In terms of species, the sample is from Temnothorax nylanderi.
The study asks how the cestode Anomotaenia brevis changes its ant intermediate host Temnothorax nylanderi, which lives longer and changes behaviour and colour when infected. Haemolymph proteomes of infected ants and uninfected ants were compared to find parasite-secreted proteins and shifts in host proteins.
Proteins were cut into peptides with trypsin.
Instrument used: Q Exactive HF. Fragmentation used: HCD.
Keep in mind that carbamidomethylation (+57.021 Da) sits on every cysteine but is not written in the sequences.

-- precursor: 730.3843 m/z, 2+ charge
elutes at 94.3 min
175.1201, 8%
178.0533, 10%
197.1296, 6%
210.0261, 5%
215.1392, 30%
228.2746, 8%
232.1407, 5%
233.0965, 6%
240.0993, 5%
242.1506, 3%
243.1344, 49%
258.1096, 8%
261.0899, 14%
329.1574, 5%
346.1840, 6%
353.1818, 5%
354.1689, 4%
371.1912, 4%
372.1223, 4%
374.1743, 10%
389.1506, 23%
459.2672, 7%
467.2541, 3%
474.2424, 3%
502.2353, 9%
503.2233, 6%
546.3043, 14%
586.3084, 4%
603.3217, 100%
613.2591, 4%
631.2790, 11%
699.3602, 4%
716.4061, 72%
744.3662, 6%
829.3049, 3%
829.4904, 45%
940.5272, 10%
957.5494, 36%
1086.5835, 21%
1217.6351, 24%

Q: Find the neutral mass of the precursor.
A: Evaluating 2 × (m/z − 1.00728) gives 1458.754 Da.

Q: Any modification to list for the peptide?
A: No, there is none to report.

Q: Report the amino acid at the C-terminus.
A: It is arginine (R).

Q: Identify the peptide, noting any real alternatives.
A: LEMEQLIGSINGR [almost certain, 99%]

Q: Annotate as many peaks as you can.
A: 175.12 (y1); 232.14 (y2); 346.18 (y3); 459.27 (y4); 546.30 (y5); 603.32 (y6); 716.41 (y7); 829.49 (y8); 957.55 (y9); 1086.58 (y10); 1217.64 (y11); 243.13 (b2); 374.17 (b3); 503.22 (b4); 631.28 (b5); 744.37 (b6); 329.16 (y3-NH3); 940.53 (y9-NH3); 613.26 (b5-H2O); 215.14 (a2); 233.10 (EM-CO internal); 240.10 (EQ-H2O internal); 242.15 (QL internal); 258.11 (EQ internal); 261.09 (EM internal); 353.18 (EQL-H2O internal); 371.19 (EQL internal); 389.15 (MEQ internal); 502.24 (MEQL internal)